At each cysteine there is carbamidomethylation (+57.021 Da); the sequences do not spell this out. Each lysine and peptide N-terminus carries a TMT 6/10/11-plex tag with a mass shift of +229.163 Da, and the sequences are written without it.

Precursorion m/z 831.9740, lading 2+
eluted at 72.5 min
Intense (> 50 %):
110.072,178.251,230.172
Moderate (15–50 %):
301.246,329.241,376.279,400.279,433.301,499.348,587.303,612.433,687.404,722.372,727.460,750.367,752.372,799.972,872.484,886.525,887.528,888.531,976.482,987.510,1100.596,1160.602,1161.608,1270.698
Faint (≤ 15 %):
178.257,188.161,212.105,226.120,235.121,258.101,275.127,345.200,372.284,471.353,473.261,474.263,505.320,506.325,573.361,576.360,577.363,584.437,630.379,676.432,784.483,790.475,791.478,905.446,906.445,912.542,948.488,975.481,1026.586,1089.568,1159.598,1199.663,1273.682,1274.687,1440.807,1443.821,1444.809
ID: VAVIDGQGGGM[Oxidation]GK (prob. 99%)
Modified residues: oxidation on M11
Molecular formula: C65[13C]8H125N17[15N]2O22S
Theoretical neutral mass: 1661.9176 Da
Precursor error: +9.5 ppm
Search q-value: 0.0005
Observed mass: 1661.933 Da
Annotated peaks: intact tag at 230.172 | precursor-CH4SO++ at 799.972 | b2 at 400.279 | b3 at 499.348 | y8-CH4SO at 872.484 | b5 at 727.460 | a1 at 301.246 | y1 at 376.279 | b1 at 329.241 | y6-CH4SO at 687.404 | y10-CH4SO at 1100.596 | y12-CH4SO at 1270.698 | y9-CH4SO at 987.510 | y2 at 433.301 | b4 at 612.433 | a3 at 471.353 | y4-CH4SO at 573.361 | y11-CH4SO at 1199.663 | b9 at 1026.586 | a4 at 584.437 | b6 at 784.483 | b7 at 912.542 | y5-CH4SO at 630.379 | a2 at 372.284

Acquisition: The origin of the sample is Desulfitobacterium hafniense DCB-2. Sample details: strain: DCB-2; material: cells; extract: OFF-Gel peptide fraction; fraction: 05. Protease for the digest: trypsin. The instrument was Orbitrap Fusion Lumos, and the fragmentation method was HCD.